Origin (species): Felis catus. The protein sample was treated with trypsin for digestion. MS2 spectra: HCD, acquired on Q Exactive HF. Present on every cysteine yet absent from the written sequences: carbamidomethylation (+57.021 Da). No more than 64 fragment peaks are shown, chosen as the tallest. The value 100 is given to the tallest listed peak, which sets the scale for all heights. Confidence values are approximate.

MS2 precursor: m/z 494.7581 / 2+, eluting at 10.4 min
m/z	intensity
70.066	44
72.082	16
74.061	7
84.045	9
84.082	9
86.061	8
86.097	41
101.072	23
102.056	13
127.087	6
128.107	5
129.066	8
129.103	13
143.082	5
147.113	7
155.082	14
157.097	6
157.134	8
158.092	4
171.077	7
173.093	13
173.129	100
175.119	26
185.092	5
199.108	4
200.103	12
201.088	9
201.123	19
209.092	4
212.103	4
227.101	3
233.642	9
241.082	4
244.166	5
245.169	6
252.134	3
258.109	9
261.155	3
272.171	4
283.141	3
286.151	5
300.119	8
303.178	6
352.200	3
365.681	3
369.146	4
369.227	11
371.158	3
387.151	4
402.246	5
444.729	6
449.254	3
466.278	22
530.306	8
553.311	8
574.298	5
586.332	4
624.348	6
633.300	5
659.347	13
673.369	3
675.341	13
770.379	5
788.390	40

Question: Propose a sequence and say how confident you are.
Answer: TVEEQVQR (99%)

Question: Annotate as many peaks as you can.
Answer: 175.119 [y1], 303.178 [y2], 402.246 [y3], 530.306 [y4], 659.347 [y5], 788.390 [y6], 201.123 [b2], 158.092 [y1-17], 286.151 [y2-17], 770.379 [y6-18], 74.061 [a1], 173.129 [a2], 387.151 [int EEQ], 72.082 [Imm-V], 84.045 [Imm-E-18], 101.072 [Imm-Q], 102.056 [Imm-E]